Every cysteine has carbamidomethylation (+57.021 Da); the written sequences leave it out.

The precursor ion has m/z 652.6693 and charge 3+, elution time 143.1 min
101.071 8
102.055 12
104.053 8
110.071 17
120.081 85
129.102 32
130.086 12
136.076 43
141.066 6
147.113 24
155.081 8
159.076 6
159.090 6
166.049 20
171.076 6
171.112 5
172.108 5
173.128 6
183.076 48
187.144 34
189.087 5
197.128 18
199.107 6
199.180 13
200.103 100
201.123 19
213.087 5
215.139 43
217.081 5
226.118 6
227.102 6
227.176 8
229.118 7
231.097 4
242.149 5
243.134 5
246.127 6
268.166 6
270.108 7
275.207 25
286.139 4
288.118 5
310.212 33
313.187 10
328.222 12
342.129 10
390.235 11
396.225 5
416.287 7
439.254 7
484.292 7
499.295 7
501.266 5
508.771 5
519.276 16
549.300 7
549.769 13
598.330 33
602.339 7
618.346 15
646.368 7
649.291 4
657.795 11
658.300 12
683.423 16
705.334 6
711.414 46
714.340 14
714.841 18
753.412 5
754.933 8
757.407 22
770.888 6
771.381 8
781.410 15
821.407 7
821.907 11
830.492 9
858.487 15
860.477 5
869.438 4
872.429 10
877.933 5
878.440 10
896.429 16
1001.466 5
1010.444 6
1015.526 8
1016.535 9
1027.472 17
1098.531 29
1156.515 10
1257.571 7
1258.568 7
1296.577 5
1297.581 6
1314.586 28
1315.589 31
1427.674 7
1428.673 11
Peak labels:
- y1, 147.113
- y4, 416.287
- y7, 757.407
- y8, 872.429
- y10, 1098.531
- y10++, 549.769
- b4, 484.292
- b5, 598.330
- b6, 711.414
- b7, 858.487
- y1-H2O, 129.102
- y1-NH3, 130.086
- a6, 683.423
- a7, 830.492
- int. DGL, 286.139
- int. PED, 342.129
- immonium E, 102.055
- immonium F, 120.081
Putative peptide: RLVDNIFPEDPEDGLVK
Probability correct: 90%
Runners-up: none
Mods: none; Chemical formula: C87H138N22O29; Monoisotopic mass: 1955.0000 Da; Mass error: -7.1 ppm; Bonds covered: 8 of 16; Organism: Homo sapiens; Neutral mass: 1954.986 Da; Stretches of unproven order: R1-D4, P8-E9, P11-D13, G14-V16

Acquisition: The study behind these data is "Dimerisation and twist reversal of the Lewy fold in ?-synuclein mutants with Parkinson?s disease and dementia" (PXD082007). The sample originates from Homo sapiens. Sample conditions: material: brain; extract: sarkosyl-insoluble fraction; method: label-free LC-MS/MS, Q Exactive Plus. The protein sample was treated with trypsin for digestion. Spectra were acquired by HCD fragmentation.